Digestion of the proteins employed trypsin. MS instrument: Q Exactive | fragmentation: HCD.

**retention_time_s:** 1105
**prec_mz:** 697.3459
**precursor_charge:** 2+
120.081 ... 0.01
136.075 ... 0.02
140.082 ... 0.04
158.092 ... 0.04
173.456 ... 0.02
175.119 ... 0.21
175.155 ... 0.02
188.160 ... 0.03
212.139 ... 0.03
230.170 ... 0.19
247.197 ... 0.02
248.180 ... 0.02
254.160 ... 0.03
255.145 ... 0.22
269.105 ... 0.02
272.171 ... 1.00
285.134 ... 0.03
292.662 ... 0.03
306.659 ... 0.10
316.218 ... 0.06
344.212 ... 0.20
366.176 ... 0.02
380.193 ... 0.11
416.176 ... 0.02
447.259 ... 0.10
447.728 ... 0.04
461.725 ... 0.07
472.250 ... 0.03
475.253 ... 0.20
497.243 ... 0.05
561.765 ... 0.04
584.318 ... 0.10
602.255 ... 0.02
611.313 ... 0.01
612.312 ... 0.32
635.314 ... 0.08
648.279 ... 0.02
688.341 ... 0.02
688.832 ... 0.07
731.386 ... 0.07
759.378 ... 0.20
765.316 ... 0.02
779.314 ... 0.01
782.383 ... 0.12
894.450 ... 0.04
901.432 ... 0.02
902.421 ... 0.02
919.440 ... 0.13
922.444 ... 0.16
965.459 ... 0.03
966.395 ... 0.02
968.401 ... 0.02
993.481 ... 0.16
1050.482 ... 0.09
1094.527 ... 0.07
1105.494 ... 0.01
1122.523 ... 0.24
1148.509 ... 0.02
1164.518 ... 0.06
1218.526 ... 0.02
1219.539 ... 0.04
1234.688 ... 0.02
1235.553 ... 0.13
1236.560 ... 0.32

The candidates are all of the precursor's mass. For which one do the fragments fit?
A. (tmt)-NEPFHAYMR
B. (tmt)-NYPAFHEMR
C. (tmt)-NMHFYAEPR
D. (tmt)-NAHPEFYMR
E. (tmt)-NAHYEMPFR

Choice C ((tmt)-NMHFYAEPR).

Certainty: 99%
Peak assignments: y1 at 175.119, y2 at 272.171, y4 at 472.250, y5 at 635.314, y6 at 782.383, y7 at 919.440, y8 at 1050.482, b1 at 344.212, b2 at 475.253, b3 at 612.312, b4 at 759.378, b4++ at 380.193, b5 at 922.444, b5++ at 461.725, b6 at 993.481, b6++ at 497.243, b7 at 1122.523, b7++ at 561.765, y1-NH3 at 158.092, y2-H2O at 254.160, y2-NH3 at 255.145, y7-H2O at 901.432, y7-NH3 at 902.421, b7-NH3 at 1105.494, a1 at 316.218, a2 at 447.259, a3 at 584.318, a4 at 731.386, a5 at 894.450, a7 at 1094.527, p-H2O++ at 688.341, p-NH3++ at 688.832, int(MH) at 269.105, int(HF) at 285.134, int(MHF) at 416.176, Imm-F at 120.081, Imm-Y at 136.075, whole tag at 230.170